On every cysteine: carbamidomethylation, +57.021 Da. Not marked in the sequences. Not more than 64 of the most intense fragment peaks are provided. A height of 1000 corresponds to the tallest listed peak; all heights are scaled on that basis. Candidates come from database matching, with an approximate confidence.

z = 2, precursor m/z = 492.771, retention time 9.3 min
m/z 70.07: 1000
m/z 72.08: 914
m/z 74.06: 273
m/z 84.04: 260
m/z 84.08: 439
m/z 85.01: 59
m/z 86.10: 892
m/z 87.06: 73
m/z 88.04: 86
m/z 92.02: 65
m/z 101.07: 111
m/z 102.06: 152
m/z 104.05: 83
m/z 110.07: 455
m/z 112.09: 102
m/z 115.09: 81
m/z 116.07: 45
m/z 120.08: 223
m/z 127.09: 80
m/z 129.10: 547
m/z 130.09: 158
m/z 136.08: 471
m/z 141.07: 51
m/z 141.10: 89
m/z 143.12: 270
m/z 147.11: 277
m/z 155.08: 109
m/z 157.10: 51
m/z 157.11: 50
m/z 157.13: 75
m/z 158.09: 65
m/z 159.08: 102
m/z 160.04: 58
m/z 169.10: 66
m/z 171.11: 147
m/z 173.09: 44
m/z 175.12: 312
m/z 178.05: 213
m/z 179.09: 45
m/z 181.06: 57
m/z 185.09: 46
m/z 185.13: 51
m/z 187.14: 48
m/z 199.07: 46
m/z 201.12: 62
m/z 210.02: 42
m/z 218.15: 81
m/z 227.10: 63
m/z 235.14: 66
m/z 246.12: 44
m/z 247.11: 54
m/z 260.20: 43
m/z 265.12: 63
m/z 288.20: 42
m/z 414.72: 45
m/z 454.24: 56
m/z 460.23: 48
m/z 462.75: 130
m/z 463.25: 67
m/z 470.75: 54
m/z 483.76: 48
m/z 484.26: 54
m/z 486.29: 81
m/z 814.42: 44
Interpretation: VASGPSPEIK (90%)
Modified residues: none | Share of listed intensity explained: 53% | Bonds covered: 4 of 9 | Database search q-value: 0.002 | From protein: Nephrocystin-4 (Nphp4, P59240) | Protein's organism: Mus musculus | Order not shown by the fragments: V1-A2, S3-S6, P7-E8
Matched peaks:
m/z 70.07: 1000 immonium P
m/z 72.08: 914 immonium V
m/z 74.06: 273 ?
m/z 84.04: 260 immonium E-H2O
m/z 84.08: 439 immonium K-NH3
m/z 85.01: 59 ?
m/z 86.10: 892 immonium L/I
m/z 87.06: 73 ?
m/z 88.04: 86 ?
m/z 92.02: 65 ?
m/z 101.07: 111 ?
m/z 102.06: 152 immonium E
m/z 104.05: 83 ?
m/z 110.07: 455 ?
m/z 112.09: 102 ?
m/z 115.09: 81 ?
m/z 116.07: 45 ?
m/z 120.08: 223 ?
m/z 127.09: 80 ?
m/z 129.10: 547 y1-H2O
m/z 130.09: 158 y1-NH3
m/z 136.08: 471 ?
m/z 141.07: 51 ?
m/z 141.10: 89 ?
m/z 143.12: 270 a2
m/z 147.11: 277 y1
m/z 155.08: 109 ?
m/z 157.10: 51 ?
m/z 157.11: 50 ?
m/z 157.13: 75 ?
m/z 158.09: 65 ?
m/z 159.08: 102 ?
m/z 160.04: 58 ?
m/z 169.10: 66 ?
m/z 171.11: 147 b2
m/z 173.09: 44 ?
m/z 175.12: 312 ?
m/z 178.05: 213 ?
m/z 179.09: 45 ?
m/z 181.06: 57 ?
m/z 185.09: 46 ?
m/z 185.13: 51 ?
m/z 187.14: 48 ?
m/z 199.07: 46 ?
m/z 201.12: 62 ?
m/z 210.02: 42 ?
m/z 218.15: 81 ?
m/z 227.10: 63 ?
m/z 235.14: 66 ?
m/z 246.12: 44 ?
m/z 247.11: 54 ?
m/z 260.20: 43 y2
m/z 265.12: 63 ?
m/z 288.20: 42 ?
m/z 414.72: 45 ?
m/z 454.24: 56 ?
m/z 460.23: 48 ?
m/z 462.75: 130 ?
m/z 463.25: 67 ?
m/z 470.75: 54 ?
m/z 483.76: 48 ?
m/z 484.26: 54 prec-NH3^2+
m/z 486.29: 81 y4
m/z 814.42: 44 y8

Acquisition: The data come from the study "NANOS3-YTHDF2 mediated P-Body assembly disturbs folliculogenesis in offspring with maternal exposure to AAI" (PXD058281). The sample analysed here came from Mus musculus. Conditions of this sample: extract: DDX6 immunoprecipitation. Enzyme: trypsin. Fragmentation by HCD; spectra measured on Q Exactive HF.